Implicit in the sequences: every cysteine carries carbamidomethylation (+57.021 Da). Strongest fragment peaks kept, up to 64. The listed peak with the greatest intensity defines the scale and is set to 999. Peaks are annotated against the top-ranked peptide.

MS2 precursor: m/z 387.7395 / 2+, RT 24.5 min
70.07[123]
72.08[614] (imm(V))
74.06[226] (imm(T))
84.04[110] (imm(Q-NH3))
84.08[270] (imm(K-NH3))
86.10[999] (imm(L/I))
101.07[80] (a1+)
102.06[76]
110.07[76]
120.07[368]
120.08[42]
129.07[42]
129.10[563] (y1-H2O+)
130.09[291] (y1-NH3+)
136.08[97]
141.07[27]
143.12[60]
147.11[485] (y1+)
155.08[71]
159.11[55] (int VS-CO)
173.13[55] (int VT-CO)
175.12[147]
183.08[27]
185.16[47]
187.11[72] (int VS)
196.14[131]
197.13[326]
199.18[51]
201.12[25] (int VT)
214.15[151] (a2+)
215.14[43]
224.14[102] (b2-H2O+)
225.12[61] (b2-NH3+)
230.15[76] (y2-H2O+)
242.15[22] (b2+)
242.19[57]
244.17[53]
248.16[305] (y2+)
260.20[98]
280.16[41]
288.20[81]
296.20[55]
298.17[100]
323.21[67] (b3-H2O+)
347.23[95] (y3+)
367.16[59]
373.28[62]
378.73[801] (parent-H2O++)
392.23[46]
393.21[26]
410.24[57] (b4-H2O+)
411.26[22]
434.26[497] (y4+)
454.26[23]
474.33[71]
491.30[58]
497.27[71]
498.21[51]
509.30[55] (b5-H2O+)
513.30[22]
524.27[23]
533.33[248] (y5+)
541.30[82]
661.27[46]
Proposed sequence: QLVSVTK - 99%
Modifications: none
Explained intensity: 69%
Bonds covered: 5 of 6
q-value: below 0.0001

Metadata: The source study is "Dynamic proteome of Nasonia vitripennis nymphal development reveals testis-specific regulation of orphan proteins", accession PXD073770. In terms of species, the sample is from Nasonia vitripennis. Protease: trypsin. Spectrometer: Q Exactive HF.